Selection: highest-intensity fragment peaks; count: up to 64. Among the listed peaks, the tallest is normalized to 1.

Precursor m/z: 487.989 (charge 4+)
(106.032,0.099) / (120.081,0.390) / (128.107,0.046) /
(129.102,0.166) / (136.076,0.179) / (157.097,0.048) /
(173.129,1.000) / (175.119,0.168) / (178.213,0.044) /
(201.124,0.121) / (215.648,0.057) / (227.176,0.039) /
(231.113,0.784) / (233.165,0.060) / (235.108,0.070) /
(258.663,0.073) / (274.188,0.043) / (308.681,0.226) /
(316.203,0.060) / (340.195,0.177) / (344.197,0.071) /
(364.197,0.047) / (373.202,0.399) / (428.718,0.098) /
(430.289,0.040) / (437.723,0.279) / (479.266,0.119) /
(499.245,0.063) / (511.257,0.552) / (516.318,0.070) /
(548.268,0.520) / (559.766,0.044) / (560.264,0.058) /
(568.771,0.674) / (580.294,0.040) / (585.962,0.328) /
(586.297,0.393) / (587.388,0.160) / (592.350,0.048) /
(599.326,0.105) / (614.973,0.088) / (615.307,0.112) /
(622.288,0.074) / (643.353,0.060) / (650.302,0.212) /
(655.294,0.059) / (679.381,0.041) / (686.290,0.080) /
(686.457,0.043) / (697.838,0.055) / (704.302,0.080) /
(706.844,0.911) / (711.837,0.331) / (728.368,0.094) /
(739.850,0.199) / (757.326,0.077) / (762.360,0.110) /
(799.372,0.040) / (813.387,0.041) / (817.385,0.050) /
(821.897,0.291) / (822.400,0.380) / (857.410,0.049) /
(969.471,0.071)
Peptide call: (+42.01)-SIFM(+15.99)LYDFEEGERVR (prob. 0.90)
Modified residues: acetylation on the N-terminus and oxidation on M4 | Monoisotopic mass: 1947.9037 Da | Explained intensity: 41% | Bonds covered: 9 of 14 | Measured neutral mass: 1947.927 Da | Order not shown by the fragments: S1-M4, L5-Y6, G11-E12
Peak identities:
(106.032,0.099) <none> / (120.081,0.390) <imm. F> / (128.107,0.046) <none> /
(129.102,0.166) <none> / (136.076,0.179) <imm. Y> / (157.097,0.048) <none> /
(173.129,1.000) <none> / (175.119,0.168) <y1> / (178.213,0.044) <none> /
(201.124,0.121) <none> / (215.648,0.057) <y3(2+)> / (227.176,0.039) <none> /
(231.113,0.784) <none> / (233.165,0.060) <none> / (235.108,0.070) <none> /
(258.663,0.073) <none> / (274.188,0.043) <y2> / (308.681,0.226) <y5(2+)> /
(316.203,0.060) <none> / (340.195,0.177) <none> / (344.197,0.071) <none> /
(364.197,0.047) <y6-H2O(2+)> / (373.202,0.399) <y6(2+)> / (428.718,0.098) <y7-H2O(2+)> /
(430.289,0.040) <y3> / (437.723,0.279) <y7(2+)> / (479.266,0.119) <none> /
(499.245,0.063) <none> / (511.257,0.552) <y8(2+)> / (516.318,0.070) <none> /
(548.268,0.520) <none> / (559.766,0.044) <y9-H2O(2+)> / (560.264,0.058) <y9-H2O(2+) iso1> /
(568.771,0.674) <y9(2+)> / (580.294,0.040) <none> / (585.962,0.328) <none> /
(586.297,0.393) <none> / (587.388,0.160) <none> / (592.350,0.048) <none> /
(599.326,0.105) <y5-NH3> / (614.973,0.088) <none> / (615.307,0.112) <none> /
(622.288,0.074) <none> / (643.353,0.060) <none> / (650.302,0.212) <p(3+)> /
(655.294,0.059) <none> / (679.381,0.041) <none> / (686.290,0.080) <none> /
(686.457,0.043) <none> / (697.838,0.055) <y11-H2O(2+)> / (704.302,0.080) <none> /
(706.844,0.911) <y11(2+)> / (711.837,0.331) <none> / (728.368,0.094) <y6-NH3> /
(739.850,0.199) <none> / (757.326,0.077) <none> / (762.360,0.110) <none> /
(799.372,0.040) <none> / (813.387,0.041) <b6> / (817.385,0.050) <none> /
(821.897,0.291) <none> / (822.400,0.380) <none> / (857.410,0.049) <y7-NH3> /
(969.471,0.071) <none>

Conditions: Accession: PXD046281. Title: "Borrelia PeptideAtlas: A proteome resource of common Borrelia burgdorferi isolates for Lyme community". Biological source: Borreliella burgdorferi. Conditions of this sample: run type: fraction series; strain: B31-5A4; extract: total proteome, high pH reversed-phase fractionation; fraction: fraction 3.